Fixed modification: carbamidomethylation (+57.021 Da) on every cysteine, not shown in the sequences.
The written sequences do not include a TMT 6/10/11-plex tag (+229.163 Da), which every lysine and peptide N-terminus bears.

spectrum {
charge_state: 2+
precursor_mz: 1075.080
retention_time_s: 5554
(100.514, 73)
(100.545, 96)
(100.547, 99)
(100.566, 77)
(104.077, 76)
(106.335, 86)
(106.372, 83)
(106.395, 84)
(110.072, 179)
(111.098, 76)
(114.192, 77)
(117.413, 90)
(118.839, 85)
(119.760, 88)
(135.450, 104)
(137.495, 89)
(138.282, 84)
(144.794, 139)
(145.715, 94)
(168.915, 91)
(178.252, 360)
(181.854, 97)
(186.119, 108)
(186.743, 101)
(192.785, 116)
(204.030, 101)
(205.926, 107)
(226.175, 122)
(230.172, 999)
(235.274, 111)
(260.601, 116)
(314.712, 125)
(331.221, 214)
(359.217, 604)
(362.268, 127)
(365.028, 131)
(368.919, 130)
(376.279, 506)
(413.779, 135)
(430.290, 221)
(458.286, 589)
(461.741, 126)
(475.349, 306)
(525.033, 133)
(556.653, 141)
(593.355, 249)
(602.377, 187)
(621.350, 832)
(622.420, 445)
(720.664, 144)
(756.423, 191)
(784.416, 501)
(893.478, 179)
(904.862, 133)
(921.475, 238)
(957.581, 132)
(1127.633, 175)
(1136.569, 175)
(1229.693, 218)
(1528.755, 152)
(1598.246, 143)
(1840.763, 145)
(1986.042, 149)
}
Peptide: EVYYHTGGIYDFVK [confident, 99%]
Formula: C97[13C]8H151N19[15N]2O27
Intensity explained: 55%
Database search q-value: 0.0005
From protein: DNA gyrase subunit B (gyrB, B8FXX0)
Species: Desulfitobacterium hafniense
Order not shown by the fragments: I9-D11
Marked peaks: 230.172 tag ion | 621.350 b3 | 359.217 b1 | 458.286 b2 | 376.279 y1 | 784.416 b4 | 622.420 y3 | 475.349 y2 | 593.355 a3 | 921.475 b5 | 430.290 a2 | 331.221 a1 | 756.423 a4 | 893.478 a5 | 110.072 imm H | 1127.633 y8 | 1136.569 b8

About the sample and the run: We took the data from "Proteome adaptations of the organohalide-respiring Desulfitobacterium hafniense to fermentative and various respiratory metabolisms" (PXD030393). The sample was obtained from Desulfitobacterium hafniense DCB-2. Sample conditions: strain: DCB-2; material: cells; extract: OFF-Gel peptide fraction; fraction: 05. Digestion: trypsin. The fragmentation method was HCD, and the measurements were made on Orbitrap Fusion Lumos.